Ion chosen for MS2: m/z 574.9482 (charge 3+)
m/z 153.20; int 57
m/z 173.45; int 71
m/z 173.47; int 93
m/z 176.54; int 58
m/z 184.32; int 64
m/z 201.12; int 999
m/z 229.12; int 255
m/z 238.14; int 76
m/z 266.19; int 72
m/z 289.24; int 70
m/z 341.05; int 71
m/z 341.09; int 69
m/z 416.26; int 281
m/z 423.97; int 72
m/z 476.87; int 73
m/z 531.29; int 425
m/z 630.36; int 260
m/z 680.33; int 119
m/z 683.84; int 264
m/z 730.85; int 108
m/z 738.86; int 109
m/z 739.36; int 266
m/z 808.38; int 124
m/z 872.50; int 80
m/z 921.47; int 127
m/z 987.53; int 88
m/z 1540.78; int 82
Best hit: DIQSEYDNKVDQLR
Confidence: 99%
Formula: C72H115N21O28
Calculated monoisotopic mass: 1721.8220 Da
Precursor mass error: +0.4 ppm
Matched intensity: 68%
Organism: Mytilus edulis
Observed mass: 1721.823 Da
Stretches of unproven order: D1-I2, S4-Y6, N8-K9, Q12-R14
Fragment ions:
201.12	a2
229.12	b2
416.26	y3
531.29	y4
630.36	y5
683.84	y11²⁺
738.86	y12-H2O²⁺
739.36	y12-NH3²⁺
872.50	y7
987.53	y8

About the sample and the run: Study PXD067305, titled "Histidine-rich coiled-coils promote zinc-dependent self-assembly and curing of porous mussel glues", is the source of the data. organism=Mytilus edulis. Enzyme: trypsin. The mass spectrometer used for acquisition was Orbitrap Fusion.